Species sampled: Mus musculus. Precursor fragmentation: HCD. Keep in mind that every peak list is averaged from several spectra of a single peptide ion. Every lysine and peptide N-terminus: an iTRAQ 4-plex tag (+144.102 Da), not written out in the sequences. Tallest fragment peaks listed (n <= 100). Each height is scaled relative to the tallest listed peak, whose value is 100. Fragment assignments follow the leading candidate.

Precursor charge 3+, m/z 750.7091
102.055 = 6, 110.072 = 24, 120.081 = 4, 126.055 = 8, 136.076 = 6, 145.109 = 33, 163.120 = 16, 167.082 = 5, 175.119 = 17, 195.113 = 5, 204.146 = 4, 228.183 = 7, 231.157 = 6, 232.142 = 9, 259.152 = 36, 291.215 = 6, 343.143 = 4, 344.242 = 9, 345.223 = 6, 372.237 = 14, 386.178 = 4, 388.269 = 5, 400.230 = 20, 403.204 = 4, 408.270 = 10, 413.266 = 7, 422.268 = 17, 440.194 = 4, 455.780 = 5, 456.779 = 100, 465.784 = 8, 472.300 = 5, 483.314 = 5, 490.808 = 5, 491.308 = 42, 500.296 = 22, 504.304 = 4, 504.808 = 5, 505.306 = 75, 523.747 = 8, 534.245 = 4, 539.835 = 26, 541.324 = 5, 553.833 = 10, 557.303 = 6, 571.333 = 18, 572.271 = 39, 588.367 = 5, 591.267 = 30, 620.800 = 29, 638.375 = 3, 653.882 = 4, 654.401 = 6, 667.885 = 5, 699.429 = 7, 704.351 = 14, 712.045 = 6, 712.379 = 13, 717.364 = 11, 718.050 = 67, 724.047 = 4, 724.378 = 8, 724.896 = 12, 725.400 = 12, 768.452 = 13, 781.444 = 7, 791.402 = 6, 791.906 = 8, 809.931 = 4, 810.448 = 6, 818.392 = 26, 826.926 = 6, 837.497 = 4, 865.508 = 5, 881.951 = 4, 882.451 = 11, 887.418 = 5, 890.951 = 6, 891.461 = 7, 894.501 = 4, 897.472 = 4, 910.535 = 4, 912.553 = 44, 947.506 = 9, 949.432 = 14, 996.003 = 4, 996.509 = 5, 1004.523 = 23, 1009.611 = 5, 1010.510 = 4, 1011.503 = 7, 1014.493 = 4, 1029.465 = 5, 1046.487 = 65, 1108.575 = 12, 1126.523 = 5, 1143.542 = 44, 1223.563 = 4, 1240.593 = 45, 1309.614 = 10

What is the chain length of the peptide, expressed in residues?
Residue count: 17.

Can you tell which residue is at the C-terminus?
Arginine (R)

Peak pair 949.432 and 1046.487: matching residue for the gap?
The difference is 97.055, which corresponds to proline (P), residue mass 97.053.

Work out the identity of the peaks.
y1 +R (175.119), y3 +NN (403.204), y4 +M (534.245), y5 +G (591.267), y6 +L (704.351), y7 +N (818.392), y8 +M (949.432), y9 +P (1046.487), y9²⁺ (523.747), y10 +P (1143.542), y10²⁺ (572.271), y11 +P (1240.593), y11²⁺ (620.800), b1 +N (259.152), b2 +I (372.237), b3 +Q (500.296), b4 +A (571.333), b5²⁺ +K (422.268), y3-NH3 (386.178), y9-NH3 (1029.465), y10-NH3 (1126.523), y11-NH3 (1223.563), y12-H3PO4 (1309.614), y13-H3PO4²⁺ (791.402), y14-H3PO4²⁺ (826.926), y15-H3PO4²⁺ (890.951), y16-H3PO4²⁺ (947.506), b5-H2O²⁺ (413.266), b6-H3PO4 (912.553), b6-H3PO4²⁺ (456.779), b7-H3PO4 (1009.611), b7-H3PO4²⁺ (505.306), b8-H3PO4²⁺ (553.833), b10-H3PO4²⁺ (667.885), b11-H3PO4²⁺ (724.896), b12-H3PO4²⁺ (781.444), a1 (231.157), a2 (344.242), a3 (472.300), parent-H3PO4³⁺ (718.050), internal PP (195.113), internal PMN (343.143), internal PPMN (440.194), whole tag (145.109), b11-H3PO4²⁺ isotope (725.400), y13-H3PO4²⁺ isotope (791.906), y15-H3PO4²⁺ isotope (891.461)

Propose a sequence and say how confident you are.
NIQAKS[Phospho]PPPMNLGMNNR - 99%

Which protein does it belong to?
Myocyte-specific enhancer factor 2C (Mef2c, Q8CFN5), residues 235 to 251.

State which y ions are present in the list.
y1, y3, y4, y5, y6, y7, y8, y9, y10 and y11.